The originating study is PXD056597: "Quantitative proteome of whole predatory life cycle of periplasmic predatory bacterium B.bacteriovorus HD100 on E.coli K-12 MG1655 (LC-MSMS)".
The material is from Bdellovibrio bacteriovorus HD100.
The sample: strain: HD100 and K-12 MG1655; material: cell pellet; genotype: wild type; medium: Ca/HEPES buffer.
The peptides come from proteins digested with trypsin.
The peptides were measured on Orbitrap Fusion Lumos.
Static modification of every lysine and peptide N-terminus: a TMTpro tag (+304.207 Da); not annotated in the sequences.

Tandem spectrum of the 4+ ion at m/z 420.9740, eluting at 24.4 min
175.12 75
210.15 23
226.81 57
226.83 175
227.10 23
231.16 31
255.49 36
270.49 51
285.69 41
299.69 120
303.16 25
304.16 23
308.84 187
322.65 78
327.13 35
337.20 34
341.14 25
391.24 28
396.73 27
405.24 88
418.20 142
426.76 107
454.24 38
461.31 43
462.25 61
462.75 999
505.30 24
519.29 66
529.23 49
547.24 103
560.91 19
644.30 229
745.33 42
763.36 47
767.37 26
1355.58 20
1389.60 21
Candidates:
1. RHPNDIPENER (0.99)
Share of listed intensity explained: 76%
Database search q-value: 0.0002
Protein match: succinate dehydrogenase (sdhA, Q6MRQ0)
Protein positions: 305-315
Protein's organism: Bdellovibrio bacteriovorus
Neutral mass: 1679.867 Da
Residues whose order the peaks leave open: P3-N4
What each peak is:
y1: 175.12
internal PE: 227.10
b1^2+: 231.16
b4^3+: 270.49
b2^2+: 299.69
y2: 304.16
b5^3+: 308.84
y5^2+: 322.65
internal PND: 327.13
internal PEN: 341.14
b4-NH3^2+: 396.73
b4^2+: 405.24
y3: 418.20
b5-NH3^2+: 454.24
b1: 461.31
b5^2+: 462.75
b6^2+: 519.29
y4-H2O: 529.23
y4: 547.24
y5: 644.30